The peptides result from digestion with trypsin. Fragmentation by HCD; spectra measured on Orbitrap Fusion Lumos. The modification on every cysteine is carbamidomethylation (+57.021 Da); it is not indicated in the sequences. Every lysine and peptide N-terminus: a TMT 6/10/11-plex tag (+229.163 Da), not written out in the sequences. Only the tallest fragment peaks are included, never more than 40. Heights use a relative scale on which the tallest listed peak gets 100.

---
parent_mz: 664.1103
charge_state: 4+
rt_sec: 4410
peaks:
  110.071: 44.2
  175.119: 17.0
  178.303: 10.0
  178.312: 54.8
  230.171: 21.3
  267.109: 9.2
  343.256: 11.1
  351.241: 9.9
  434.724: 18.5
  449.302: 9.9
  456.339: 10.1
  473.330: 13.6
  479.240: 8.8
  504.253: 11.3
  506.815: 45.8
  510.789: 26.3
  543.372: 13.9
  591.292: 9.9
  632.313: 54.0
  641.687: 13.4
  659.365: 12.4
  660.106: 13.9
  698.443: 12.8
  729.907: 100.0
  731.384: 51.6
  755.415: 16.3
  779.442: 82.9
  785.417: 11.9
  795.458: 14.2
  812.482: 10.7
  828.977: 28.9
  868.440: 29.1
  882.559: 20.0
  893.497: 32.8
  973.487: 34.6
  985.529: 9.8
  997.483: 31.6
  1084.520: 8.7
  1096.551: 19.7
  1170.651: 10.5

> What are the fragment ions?
175.119 [y1] | 504.253 [y4] | 632.313 [y5] | 731.384 [y6] | 868.440 [y7] | 434.724 [y7++] | 997.483 [y8] | 1096.551 [y9] | 351.241 [b2++] | 449.302 [b4++] | 506.815 [b5++] | 729.907 [b9++] | 779.442 [b10++] | 828.977 [b11++] | 893.497 [b12++] | 641.687 [b13+++] | 267.109 [int. EH] | 110.071 [imm(H)] | 230.171 [intact tag]

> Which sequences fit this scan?
NKPVDLSDMVVEHVQQNSR (99%)

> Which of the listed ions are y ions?
y1, y4, y5, y6, y7, y8 and y9.

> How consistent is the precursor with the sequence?
Error +2.3 ppm vs. calculated m/z 664.1088.

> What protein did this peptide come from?
Proline-rich spliceosome-associated (PSP) family protein (At4g21660, A0A1P8B4Y6), residues 643 to 661; it is shared, with other genes numbering 2.

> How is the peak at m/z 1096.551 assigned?
Ion y9 is the peak at m/z 1096.551: the last 9 residues (VEHVQQNSR), charge 1+.